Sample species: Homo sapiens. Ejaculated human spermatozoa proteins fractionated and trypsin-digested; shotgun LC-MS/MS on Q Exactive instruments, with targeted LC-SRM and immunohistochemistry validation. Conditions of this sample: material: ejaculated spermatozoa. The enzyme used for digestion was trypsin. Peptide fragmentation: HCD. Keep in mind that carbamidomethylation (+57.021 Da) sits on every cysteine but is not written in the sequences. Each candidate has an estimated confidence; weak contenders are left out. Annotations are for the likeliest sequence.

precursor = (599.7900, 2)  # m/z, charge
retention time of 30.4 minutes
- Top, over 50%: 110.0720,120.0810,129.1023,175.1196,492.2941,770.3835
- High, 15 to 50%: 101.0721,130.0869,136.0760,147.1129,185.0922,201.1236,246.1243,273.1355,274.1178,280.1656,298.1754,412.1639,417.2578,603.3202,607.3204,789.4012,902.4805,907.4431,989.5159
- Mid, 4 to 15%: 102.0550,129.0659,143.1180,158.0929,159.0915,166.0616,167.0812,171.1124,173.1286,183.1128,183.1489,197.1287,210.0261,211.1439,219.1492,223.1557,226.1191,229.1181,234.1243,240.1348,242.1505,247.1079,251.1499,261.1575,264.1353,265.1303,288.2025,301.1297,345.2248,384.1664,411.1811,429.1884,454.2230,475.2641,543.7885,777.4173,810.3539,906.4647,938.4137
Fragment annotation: 175.1196 [y1 +R], 288.2025 [y2 +L], 345.2248 [y3 +G], 492.2941 [y4 +F], 607.3204 [y5 +D], 770.3835 [y6 +Y], 907.4431 [y7 +H], 454.2230 [y7(2+)], 429.1884 [b3 +QYH], 158.0929 [y1-NH3], 475.2641 [y4-NH3], 274.1178 [b2-H2O], 411.1811 [b3-H2O], 412.1639 [b3-NH3], 101.0721 [a1], 264.1353 [a2], 143.1180 [int. GL-CO], 171.1124 [int. GL], 273.1355 [int. YH-CO], 301.1297 [int. YH], 110.0720 [immonium H], 120.0810 [immonium F], 136.0760 [immonium Y]
Hits:
#1 QYHYDFGLR: 90%
Calculated monoisotopic mass: 1197.5567 Da
Precursor mass error: +7.3 ppm
Bond coverage: 7 of 8
From protein: Dynein axonemal heavy chain 10 (DNAH10, Q8IVF4)
Protein positions: 1999-2007
Species: Homo sapiens
Neutral mass: 1197.565 Da
Order not shown by the fragments: Q1-Y2
Looks chimeric with: LPSLWADNKR, 2+, precursor 600.33. Ions: 211.1439 [b2], 298.1754 [b3], 417.2578 [y3], 603.3202 [y5], 789.4012 [y6], 902.4805 [y7], 989.5159 [y8]